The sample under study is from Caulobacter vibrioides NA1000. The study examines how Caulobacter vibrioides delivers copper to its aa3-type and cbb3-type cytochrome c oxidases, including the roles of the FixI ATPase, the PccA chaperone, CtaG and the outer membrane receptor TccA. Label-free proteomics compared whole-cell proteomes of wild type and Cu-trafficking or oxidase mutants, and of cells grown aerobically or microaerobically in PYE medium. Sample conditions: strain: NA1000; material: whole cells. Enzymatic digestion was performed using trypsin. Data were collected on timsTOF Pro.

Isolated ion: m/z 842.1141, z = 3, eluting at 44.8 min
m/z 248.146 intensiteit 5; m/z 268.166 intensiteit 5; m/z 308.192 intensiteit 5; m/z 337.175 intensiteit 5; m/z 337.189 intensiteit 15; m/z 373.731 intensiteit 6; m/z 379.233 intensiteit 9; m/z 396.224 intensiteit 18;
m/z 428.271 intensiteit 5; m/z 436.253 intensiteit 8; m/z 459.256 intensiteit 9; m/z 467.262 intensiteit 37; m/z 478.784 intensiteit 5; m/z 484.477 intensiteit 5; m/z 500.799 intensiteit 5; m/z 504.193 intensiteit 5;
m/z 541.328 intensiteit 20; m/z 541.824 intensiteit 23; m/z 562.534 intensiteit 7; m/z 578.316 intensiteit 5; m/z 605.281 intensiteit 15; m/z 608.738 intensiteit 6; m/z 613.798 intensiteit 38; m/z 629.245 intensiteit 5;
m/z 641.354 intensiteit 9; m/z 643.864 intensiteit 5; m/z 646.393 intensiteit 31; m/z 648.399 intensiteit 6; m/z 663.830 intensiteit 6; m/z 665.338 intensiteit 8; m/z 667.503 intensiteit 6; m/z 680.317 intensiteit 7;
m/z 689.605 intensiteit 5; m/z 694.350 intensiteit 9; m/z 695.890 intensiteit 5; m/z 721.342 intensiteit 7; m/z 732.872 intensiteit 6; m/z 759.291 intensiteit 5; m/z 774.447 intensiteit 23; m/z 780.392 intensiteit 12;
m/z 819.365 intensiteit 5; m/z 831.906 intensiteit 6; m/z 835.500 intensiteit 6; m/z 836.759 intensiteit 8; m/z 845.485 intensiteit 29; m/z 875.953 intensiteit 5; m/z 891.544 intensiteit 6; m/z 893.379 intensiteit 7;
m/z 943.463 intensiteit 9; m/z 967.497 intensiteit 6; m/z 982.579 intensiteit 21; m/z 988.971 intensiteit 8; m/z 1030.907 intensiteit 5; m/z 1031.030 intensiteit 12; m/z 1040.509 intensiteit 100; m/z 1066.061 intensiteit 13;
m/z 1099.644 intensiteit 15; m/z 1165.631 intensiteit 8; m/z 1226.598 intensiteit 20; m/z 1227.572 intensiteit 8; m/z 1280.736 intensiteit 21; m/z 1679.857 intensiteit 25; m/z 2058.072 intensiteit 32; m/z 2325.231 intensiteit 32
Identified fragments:
268.166	internal PVA
379.233	internal APPI
396.224	b4
436.253	internal PIAPG
459.256	y5
467.262	b5
605.281	y11-NH3(2+)
613.798	y11(2+)
774.447	b8
780.392	y8
831.906	y16-NH3(2+)
845.485	b9
875.953	y17(2+)
943.463	y9
1040.509	y10
1226.598	y11
1280.736	b14-H2O
1679.857	y16
2058.072	y20
2325.231	y23
Proposed peptide: AQPVAPPIAPGVTVWPYSSFGPTGK
Confidence: 0.90
Runners-up: none
Modified residues: none
Chemical formula: C120H178N28O32
Precursor mass error: +1.7 ppm
Backbone bonds with an ion: 10 of 24
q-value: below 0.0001
Source protein: Peptidase, M16 family (CCNA_02721, A0A0H3CCX1)
Residues: 522-546
Observed mass: 2523.320 Da